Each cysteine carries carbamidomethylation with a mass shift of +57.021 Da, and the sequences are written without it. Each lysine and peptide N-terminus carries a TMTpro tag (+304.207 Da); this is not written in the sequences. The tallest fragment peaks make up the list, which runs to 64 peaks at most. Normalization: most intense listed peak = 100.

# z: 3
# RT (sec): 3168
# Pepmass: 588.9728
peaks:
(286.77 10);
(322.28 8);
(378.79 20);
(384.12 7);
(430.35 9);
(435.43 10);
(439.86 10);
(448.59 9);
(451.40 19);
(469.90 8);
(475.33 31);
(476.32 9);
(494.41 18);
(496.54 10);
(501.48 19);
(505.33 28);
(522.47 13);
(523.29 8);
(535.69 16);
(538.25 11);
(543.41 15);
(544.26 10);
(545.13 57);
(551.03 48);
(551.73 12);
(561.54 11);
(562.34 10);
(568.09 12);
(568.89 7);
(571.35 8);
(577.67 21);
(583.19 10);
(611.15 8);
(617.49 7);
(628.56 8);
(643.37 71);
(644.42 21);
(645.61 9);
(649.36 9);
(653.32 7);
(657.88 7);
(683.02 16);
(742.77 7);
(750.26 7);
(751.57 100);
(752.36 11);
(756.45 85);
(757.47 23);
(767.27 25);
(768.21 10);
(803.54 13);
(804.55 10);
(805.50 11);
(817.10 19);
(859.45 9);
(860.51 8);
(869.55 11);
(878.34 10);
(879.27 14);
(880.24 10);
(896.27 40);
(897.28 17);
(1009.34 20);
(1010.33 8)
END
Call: GIPALIENDHHMN
Conf.: 99%
Formula: C70[13C]7H122N20[15N]2O23S
Monoisotopic mass: 1763.8949 Da
Precursor mass error: +0.9 ppm
Backbone bonds with an ion: 10 of 12
Protein: Glycogen debranching enzyme (AGL, P35573)
Protein positions: 270-282
Taxon: Homo sapiens
Cleavage: one end was not made by the enzyme
Residues the ladder does not order: G1-I2, P3-A4
Matched peaks: 538.25 (y4) | 653.32 (y5) | 767.27 (y6) | 896.27 (y7) | 448.59 (y7²⁺) | 1009.34 (y8) | 505.33 (y8²⁺) | 475.33 (b2) | 643.37 (b4) | 756.45 (b5) | 869.55 (b6) | 435.43 (b6²⁺) | 683.02 (b10²⁺) | 751.57 (b11²⁺) | 817.10 (b12²⁺) | 545.13 (b12³⁺) | 750.26 (y6-NH3) | 879.27 (y7-NH3) | 583.19 (precursor-H2O³⁺) | 476.32 (b2 13C) | 644.42 (b4 13C) | 757.47 (b5 13C) | 768.21 (y6 13C) | 880.24 (y7-NH3 13C) | 897.28 (y7 13C) | 1010.33 (y8 13C)

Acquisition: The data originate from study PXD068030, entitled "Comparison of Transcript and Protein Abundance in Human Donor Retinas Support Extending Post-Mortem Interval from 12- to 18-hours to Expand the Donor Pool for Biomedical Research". The sample was prepared from Homo sapiens. Conditions of this sample: material: retina (macular punch inferior to fovea); mixed in multiplex: post-mortem interval 12 h and 18 h, 7 donors; fraction: high pH fraction 22% acetonitrile. Proteins were proteolysed with trypsin. Setup: Orbitrap Eclipse, CID. Low-resolution MS/MS; allow 0.5 m/z on fragment masses.